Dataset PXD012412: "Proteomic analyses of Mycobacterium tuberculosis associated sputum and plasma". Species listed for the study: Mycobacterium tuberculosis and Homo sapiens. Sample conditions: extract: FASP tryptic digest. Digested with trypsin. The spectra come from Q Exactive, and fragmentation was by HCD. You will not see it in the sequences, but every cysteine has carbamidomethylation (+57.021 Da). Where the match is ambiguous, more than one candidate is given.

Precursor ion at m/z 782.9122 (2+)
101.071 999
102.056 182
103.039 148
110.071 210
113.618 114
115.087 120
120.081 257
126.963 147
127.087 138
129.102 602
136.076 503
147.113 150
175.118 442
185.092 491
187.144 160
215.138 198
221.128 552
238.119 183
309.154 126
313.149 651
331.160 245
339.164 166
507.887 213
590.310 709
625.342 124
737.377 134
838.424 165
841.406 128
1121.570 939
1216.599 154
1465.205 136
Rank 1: TTQIPSVTFPSASTK - 90%
Formula: C69H113N17O24; Mass error: -2.9 ppm; Protein: Mucin-7 (MUC7, Q8TAX7); Residues: 108-122; Observed mass: 1563.810 Da; Specificity: one end was not made by the enzyme; Residues the ladder does not order: T1-Q3, P5-V7, P10-T14
Fragment ions: 101.071 (Q immonium), 120.081 (F immonium), 129.102 (y1-H2O), 147.113 (y1), 185.092 (b2-H2O), 313.149 (b3-H2O), 331.160 (b3), 590.310 (y6), 737.377 (y7), 838.424 (y8), 1121.570 (y11)